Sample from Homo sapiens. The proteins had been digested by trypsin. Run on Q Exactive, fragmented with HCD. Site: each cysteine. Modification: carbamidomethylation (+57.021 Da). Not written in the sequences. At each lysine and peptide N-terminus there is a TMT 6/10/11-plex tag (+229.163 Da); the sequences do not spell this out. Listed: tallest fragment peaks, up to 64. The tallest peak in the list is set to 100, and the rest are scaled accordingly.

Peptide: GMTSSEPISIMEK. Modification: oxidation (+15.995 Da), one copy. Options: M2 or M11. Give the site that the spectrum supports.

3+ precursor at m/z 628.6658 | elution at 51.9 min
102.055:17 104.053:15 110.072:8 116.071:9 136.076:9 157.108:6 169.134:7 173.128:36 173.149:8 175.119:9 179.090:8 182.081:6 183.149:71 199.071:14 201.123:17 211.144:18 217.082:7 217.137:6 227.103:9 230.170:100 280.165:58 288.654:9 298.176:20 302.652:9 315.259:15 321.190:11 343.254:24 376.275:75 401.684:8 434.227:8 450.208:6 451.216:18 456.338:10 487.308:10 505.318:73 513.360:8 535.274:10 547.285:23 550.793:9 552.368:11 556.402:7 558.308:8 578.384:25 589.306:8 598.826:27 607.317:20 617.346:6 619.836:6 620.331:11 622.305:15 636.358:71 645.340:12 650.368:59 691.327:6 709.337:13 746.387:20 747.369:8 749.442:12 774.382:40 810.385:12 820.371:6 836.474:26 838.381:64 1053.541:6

The modification resides on M2; written in full, GM(ox)TSSEPISIMEK. The signal assigned to y3 at 636.358, y5 at 836.474 and b6 at 838.381 is compatible with M2 and not with M11.

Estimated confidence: 0.99
Labelled peaks:
376.28  y1
505.32  y2
636.36  y3
749.44  y4
836.47  y5
434.23  b2
535.27  b3
622.31  b4
709.34  b5
838.38  b6
487.31  y2-H2O
558.31  b4-CH4SO
645.34  b5-CH4SO
691.33  b5-H2O
774.38  b6-CH4SO
820.37  b6-H2O
810.39  a6
280.17  internal PIS-H2O
298.18  internal PIS
102.06  imm(E)
104.05  imm(M)
230.17  whole tag